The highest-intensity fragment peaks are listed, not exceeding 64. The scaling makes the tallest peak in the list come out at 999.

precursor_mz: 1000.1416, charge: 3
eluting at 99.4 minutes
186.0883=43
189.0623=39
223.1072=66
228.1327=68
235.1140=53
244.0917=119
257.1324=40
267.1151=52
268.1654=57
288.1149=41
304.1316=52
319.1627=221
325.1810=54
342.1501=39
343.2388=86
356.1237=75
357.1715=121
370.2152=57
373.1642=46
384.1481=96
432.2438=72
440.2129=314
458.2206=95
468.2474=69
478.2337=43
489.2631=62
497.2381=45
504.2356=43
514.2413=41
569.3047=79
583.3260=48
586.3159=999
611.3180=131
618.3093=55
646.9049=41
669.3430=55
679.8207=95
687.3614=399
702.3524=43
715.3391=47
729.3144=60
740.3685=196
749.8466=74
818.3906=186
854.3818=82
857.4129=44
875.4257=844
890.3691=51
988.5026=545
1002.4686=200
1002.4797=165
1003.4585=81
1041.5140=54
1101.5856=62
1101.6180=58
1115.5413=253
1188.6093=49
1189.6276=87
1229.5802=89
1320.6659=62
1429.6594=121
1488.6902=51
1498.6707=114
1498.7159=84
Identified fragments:
319.16	y3 +GDK
432.24	y4 +L
489.26	y5 +G
586.32	y6 +P
687.36	y7 +T
818.39	y8 +M
875.43	y9 +G
988.50	y10 +L
1101.59	y11 +I
1188.61	y12 +S
611.32	b6
740.37	b7 +E
1002.47	b9 +N[Deamidated]F
1115.54	b10 +I
1229.58	b11 +N
679.82	b12^2 +E
1429.66	b13 +A
715.34	b13^2
669.34	y7-H2O
857.41	y9-H2O
1498.72	b14-H2O
749.85	b14-H2O^2
228.13	int IN
244.09	int NE
268.17	int PGL
288.11	int EAS
357.17	int INE
440.21	int PGLGD
Interpretation: GVFHGIEN[Deamidated]FINEASYMSILGMTPGLGDK (confidence 95%)
Modifications: deamidation on N8
Precursor mass error: -7.4 ppm
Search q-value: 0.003
Source protein: Glutamate dehydrogenase 1, mitochondrial (Glud1, P10860)
Residues: 275-302
Precursor neutral mass: 2997.403 Da

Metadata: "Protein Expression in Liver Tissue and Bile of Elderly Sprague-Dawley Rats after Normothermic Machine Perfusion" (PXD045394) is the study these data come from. Material from Rattus norvegicus was analysed. Sample conditions: strain: Sprague-Dawley; material: liver tissue. The enzyme used for digestion was trypsin. Which instrument? impact II.